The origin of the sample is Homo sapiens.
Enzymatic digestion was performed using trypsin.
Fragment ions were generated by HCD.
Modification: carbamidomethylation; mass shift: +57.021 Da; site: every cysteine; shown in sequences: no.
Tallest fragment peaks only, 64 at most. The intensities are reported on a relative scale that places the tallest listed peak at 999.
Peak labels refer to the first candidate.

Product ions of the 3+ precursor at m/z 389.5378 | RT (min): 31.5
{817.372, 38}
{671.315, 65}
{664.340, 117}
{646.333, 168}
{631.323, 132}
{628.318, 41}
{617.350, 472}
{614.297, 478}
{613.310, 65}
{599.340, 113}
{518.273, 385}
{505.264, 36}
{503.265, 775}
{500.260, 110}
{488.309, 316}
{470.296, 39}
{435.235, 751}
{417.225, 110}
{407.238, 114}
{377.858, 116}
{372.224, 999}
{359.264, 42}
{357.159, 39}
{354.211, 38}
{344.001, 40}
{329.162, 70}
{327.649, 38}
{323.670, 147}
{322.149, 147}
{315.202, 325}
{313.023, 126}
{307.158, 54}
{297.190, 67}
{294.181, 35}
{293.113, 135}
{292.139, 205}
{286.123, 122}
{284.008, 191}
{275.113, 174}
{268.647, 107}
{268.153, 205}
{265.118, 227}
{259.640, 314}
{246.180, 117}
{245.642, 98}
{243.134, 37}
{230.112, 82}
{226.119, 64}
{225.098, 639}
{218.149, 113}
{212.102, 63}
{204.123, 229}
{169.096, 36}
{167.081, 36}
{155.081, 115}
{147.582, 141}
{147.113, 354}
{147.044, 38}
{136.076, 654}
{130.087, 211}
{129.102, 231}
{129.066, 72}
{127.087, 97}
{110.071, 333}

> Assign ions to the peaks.
147.113: y1
218.149: y2
315.202: y3
372.224: y4
503.265: y5
631.323: y6
225.098: b2
322.149: b3
435.235: b4
268.647: b5 2+
664.340: b6
129.102: y1-H2O
130.087: y1-NH3
297.190: y3-H2O
354.211: y4-H2O
614.297: y6-NH3
417.225: b4-H2O
518.273: b5-H2O
259.640: b5-H2O 2+
646.333: b6-H2O
323.670: b6-H2O 2+
407.238: a4
127.087: int. GP-CO
155.081: int. GP
169.096: int. PA
212.102: int. TQ-H2O
226.119: int. GPA
230.112: int. TQ
286.123: int. MGP
357.159: int. MGPA
110.071: Imm-H

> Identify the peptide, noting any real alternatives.
1. HSPLTQMGPAK: 99%

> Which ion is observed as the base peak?
m/z 372.224 = y4; the last 4 residues (GPAK), charge 1+.

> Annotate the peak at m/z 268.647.
For m/z 268.647, the assignment is b5 2+: the first 5 residues (HSPLT), charge 2+.

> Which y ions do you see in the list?
y1, y2, y3, y4, y5 and y6.

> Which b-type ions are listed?
b2, b3, b4, b5 and b6.